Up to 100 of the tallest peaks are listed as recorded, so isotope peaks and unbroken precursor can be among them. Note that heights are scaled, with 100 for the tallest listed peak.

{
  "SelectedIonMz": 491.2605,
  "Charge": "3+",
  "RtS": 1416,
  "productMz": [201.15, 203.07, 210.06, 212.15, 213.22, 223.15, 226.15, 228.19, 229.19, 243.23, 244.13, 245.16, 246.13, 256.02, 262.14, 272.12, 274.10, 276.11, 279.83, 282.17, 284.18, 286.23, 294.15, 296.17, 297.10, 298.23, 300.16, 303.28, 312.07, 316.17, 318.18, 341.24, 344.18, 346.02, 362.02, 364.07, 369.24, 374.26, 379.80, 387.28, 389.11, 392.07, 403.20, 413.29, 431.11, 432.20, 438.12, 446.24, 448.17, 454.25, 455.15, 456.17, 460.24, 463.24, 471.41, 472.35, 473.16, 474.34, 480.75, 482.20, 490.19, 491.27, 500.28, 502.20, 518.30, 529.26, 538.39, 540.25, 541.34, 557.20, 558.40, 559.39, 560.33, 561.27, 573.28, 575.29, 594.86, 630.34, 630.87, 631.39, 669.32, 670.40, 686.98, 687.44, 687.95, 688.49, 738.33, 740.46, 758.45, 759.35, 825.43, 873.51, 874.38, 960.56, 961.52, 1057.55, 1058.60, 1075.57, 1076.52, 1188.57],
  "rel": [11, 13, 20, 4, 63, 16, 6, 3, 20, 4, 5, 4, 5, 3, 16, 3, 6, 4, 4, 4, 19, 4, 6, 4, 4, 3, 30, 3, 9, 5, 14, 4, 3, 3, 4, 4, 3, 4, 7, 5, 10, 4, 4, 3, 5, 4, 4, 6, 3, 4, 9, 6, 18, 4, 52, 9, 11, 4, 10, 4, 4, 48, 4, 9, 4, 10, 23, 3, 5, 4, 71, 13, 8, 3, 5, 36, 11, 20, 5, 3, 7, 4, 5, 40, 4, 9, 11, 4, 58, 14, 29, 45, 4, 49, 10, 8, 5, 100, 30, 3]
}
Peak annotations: {"303.28": "y2 +KR", "374.26": "y3 +A", "471.41": "y4 +P", "558.40": "y5 +S", "687.44": "y6 +E", "758.45": "y7 +A", "379.80": "y7^2", "873.51": "y8 +D", "960.56": "y9 +S", "480.75": "y9^2", "1075.57": "y10 +D", "538.39": "y10^2", "1188.57": "y11 +I", "594.86": "y11^2", "630.34": "y12^2 +A", "686.98": "y13^2 +I", "213.22": "b2 +VI", "284.18": "b3 +A", "472.35": "y4 13C", "559.39": "y5 13C", "759.35": "y7 13C", "874.38": "y8 13C", "961.52": "y9 13C", "1076.52": "y10 13C"}
First choice: VIAIDSDAESPAKR 0.90
Mods: none | Elemental formula: C62H106N18O23 | Calculated monoisotopic mass: 1470.7678 Da | Precursor mass error: -5.5 ppm | Explained intensity: 53% | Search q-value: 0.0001 | Taxon: Homo sapiens | Neutral mass: 1470.760 Da

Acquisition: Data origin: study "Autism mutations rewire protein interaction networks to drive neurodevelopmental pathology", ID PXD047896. organism=Homo sapiens. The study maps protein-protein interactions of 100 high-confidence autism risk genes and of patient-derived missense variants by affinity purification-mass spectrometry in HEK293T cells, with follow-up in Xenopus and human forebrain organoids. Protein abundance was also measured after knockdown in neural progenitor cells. The sample: method: Orbitrap Fusion Lumos, label-free. Enzymatic digestion was performed using trypsin. Note that fragmentation was by HCD. Expect fragment mass errors of up to 0.5 m/z.